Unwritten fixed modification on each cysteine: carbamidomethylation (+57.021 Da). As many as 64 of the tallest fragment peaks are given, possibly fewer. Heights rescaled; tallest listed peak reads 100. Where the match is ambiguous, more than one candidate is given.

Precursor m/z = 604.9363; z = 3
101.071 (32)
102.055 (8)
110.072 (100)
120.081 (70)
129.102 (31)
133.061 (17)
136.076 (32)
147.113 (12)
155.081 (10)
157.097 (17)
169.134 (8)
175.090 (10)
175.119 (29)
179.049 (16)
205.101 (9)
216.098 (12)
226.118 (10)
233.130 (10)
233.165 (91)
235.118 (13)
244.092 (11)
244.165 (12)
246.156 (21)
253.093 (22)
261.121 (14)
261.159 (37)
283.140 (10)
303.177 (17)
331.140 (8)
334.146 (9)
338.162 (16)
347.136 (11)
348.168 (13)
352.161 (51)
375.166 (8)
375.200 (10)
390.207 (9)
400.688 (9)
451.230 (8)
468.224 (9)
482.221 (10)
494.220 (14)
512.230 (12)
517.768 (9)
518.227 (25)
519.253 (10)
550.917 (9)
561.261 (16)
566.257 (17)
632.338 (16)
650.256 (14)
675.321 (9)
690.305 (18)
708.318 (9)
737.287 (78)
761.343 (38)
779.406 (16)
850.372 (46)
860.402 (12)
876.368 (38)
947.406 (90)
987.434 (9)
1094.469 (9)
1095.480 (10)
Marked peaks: 175.119 is y1 +R; 246.156 is y2 +A; 375.200 is y3 +E; 650.256 is y5 +CD; 737.287 is y6 +S; 850.372 is y7 +L; 987.434 is y8 +H; 494.220 is y8²⁺; 708.318 is y12²⁺; 261.121 is b2 +YP; 482.221 is b8²⁺; 233.130 is a2; 352.161 is HDV internal; 451.230 is HDVV internal; 102.055 is imm. E; 110.072 is imm. H; 136.076 is imm. Y
Peptide candidates:
1. YPHDVVN(deam)HLSCDEAR: 0.99
Modified residues: deamidation on N7
Monoisotopic mass: 1811.7897 Da
Error: -1.4 ppm
Bond coverage: 9 of 14
Organism: Homo sapiens
Order not fixed by the main ion series: Y1-P2, D4-N7, C11-D12

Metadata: Taxon: Homo sapiens. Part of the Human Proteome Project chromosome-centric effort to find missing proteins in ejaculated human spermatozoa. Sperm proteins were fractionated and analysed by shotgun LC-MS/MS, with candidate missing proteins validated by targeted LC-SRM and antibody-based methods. Sample details: material: ejaculated spermatozoa. Enzyme: trypsin. Method used for fragmentation: HCD.